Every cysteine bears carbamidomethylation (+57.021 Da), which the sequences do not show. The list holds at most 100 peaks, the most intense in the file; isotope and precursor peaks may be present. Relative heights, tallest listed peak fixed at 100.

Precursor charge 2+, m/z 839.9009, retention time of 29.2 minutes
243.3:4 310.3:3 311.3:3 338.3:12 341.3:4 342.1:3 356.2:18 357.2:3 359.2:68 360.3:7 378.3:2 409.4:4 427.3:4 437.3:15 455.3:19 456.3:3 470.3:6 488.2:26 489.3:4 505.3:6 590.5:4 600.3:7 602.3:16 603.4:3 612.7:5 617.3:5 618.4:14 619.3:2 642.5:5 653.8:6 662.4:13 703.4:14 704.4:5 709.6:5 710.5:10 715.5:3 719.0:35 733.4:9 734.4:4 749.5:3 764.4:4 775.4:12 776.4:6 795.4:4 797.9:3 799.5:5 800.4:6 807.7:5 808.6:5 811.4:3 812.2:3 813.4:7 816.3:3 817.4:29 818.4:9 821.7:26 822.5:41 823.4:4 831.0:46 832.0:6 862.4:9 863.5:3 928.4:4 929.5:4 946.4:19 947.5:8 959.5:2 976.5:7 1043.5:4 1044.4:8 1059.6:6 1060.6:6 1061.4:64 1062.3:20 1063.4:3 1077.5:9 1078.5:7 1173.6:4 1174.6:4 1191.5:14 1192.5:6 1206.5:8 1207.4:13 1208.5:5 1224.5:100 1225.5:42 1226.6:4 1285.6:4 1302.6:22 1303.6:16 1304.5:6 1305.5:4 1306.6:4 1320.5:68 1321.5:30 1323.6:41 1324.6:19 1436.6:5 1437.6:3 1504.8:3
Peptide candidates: {"EIIVYDENTNEPSR": "firm"}
Modified residues: none
Formula: C71H111N19O28
Monoisotopic mass: 1677.7846 Da
Mass error: +1.6 ppm
Explained intensity: 80%
Cleavages seen: 12 of 13
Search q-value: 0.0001
Residues the ladder does not order: P12-S13
Peak identities: 1224.5 is y10; 359.2 is y3; 1320.5 is b11; 1061.4 is y9; 831.0 is prec-H2O 2+; 1225.5 is y10 13C; 1323.6 is y11; 719.0 is y12 2+; 1321.5 is b11 13C; 817.4 is y7; 488.2 is y4; 1302.6 is b11-H2O; 1062.3 is y9 13C; 946.4 is y8; 1324.6 is y11 13C; 455.3 is b4; 356.2 is b3; 602.3 is y5; 437.3 is b4-H2O; 703.4 is y6; 618.4 is b5; 1191.5 is b10; 662.4 is y11 2+; 1207.4 is y10-NH3; 775.4 is y13 2+; 338.3 is b3-H2O; 818.4 is y7 13C; 1077.5 is b9; 862.4 is b7; 733.4 is b6; 947.5 is y8 13C; 1206.5 is y10-H2O; 1044.4 is y9-NH3; 1078.5 is b9 13C; 360.3 is y3 13C; 600.3 is b5-H2O; 976.5 is b8; 1192.5 is b10 13C; 470.3 is y4-H2O; 800.4 is y7-NH3; 1208.5 is y10-NH3 13C; 1436.6 is y12; 704.4 is y6 13C; 1173.6 is b10-H2O; 1043.5 is y9-H2O; 427.3 is a4; 1306.6 is y11-NH3; 341.3 is y3-H2O; 734.4 is b6 13C; 489.3 is y4 13C; 928.4 is y8-H2O; 357.2 is b3 13C; 1504.8 is b13; 603.4 is y5 13C; 456.3 is b4 13C; 1437.6 is y12 13C; 715.5 is b6-H2O; 863.5 is b7 13C; 619.3 is b5 13C; 959.5 is b8-NH3

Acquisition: Recorded for this sample: run type: standard; material: synthetic tryptic peptide pool. Measured on Orbitrap Fusion ETD (CID). Fragment masses are of low resolution, good to about 0.5 m/z. The sample consists of synthetic peptides.